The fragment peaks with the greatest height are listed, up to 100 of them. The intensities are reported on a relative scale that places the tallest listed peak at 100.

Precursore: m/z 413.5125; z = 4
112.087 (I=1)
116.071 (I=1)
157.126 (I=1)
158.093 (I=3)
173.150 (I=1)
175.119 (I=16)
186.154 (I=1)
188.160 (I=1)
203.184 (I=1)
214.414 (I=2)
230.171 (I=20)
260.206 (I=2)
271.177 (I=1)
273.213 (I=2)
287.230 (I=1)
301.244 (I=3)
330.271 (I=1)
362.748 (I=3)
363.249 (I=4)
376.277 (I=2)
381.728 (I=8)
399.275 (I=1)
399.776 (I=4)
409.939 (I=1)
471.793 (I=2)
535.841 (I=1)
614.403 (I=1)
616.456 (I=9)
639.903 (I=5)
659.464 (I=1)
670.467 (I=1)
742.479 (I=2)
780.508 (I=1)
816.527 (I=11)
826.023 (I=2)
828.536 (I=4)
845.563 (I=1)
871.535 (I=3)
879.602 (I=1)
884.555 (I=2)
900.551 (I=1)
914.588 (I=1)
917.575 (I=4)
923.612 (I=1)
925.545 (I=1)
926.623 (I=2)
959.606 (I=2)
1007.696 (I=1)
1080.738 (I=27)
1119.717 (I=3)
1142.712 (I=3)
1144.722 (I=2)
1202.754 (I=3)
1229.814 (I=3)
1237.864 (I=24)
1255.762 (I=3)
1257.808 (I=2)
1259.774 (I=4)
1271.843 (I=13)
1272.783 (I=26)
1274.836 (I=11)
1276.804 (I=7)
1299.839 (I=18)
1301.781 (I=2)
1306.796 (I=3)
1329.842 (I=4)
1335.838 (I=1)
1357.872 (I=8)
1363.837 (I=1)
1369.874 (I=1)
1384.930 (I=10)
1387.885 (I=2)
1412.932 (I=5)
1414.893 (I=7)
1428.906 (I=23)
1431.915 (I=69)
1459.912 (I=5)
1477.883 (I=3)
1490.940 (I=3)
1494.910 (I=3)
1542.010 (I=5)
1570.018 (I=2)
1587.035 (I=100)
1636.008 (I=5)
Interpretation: (+229.16)-M(+15.99)K(+229.16)TGNK(+229.16)IR
Estimated confidence: probable, 90%
Other possibilities: none found
Molecular formula: C63[13C]12H134N17[15N]3O18S | Calculated monoisotopic mass: 1650.0219 Da | Mass error: -0.6 ppm | Share of listed intensity explained: 19% | Bonds covered: 5 of 7 | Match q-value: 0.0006 | Neutral mass: 1650.021 Da | Order not shown by the fragments: G4-K6
Marked peaks:
| m/z | ion |
|---|---|
| 230.171 | intact tag |
| 1299.839 | b6-CH4SO+ |
| 175.119 | y1+ |
| 816.527 | y5+ |
| 1274.836 | y7+ |
| 1412.932 | b7-CH4SO+ |
| 917.575 | y6+ |
| 828.536 | b4-CH4SO+ |
| 158.093 | y1-NH3+ |
| 1257.808 | y7-NH3+ |
| 742.479 | y4-NH3+ |
| 826.023 | parent++ |
| 1335.838 | a6+ |
| 1363.837 | b6+ |
| 670.467 | b2-CH4SO+ |
| 112.087 | R-NH3 immonium |
| 900.551 | y6-NH3+ |
| 271.177 | y2-NH3+ |

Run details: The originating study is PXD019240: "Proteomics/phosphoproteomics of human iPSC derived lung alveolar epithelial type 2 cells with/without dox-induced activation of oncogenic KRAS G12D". Derived from Homo sapiens. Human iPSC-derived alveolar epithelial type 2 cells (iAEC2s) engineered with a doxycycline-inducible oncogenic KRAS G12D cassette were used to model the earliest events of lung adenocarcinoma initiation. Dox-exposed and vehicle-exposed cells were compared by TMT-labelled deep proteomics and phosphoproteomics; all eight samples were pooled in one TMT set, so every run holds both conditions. Recorded for this sample: strain: iPSC line with NKX2-1 GFP and SFTPC tdTomato reporters; material: iPSC-derived alveolar epithelial type 2 cells; genotype: doxycycline-inducible KRAS G12D in AAVS1; extract: whole proteome; tmt mix: doxycycline vs vehicle. The proteins underwent trypsin digestion. The measurements were made on Q Exactive HF-X. Peaks come from MaxQuant's processed lists, in which most multiply charged fragments are given as 1+.